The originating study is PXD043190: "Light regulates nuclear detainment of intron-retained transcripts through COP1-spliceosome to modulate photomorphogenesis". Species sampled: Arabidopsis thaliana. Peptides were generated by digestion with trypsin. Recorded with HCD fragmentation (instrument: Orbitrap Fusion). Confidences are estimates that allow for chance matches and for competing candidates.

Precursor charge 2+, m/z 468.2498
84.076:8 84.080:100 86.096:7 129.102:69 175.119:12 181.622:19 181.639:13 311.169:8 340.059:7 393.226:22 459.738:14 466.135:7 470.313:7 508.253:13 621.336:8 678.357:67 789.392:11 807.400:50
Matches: {"KEGIDFAR": "99%"}
Modified residues: none
Chemical formula: C41H66N12O13
Theoretical neutral mass: 934.4872 Da
Cleavages seen: 6 of 7
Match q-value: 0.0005
Observed mass: 934.485 Da
Order not shown by the fragments: F6-A7
Labelled peaks: 84.08 -> immonium K-NH3 | 86.10 -> immonium L/I | 175.12 -> y1 | 311.17 -> y5 2+ | 393.23 -> y3 | 459.74 -> parent-NH3 2+ | 508.25 -> y4 | 621.34 -> y5 | 678.36 -> y6 | 789.39 -> y7-H2O | 807.40 -> y7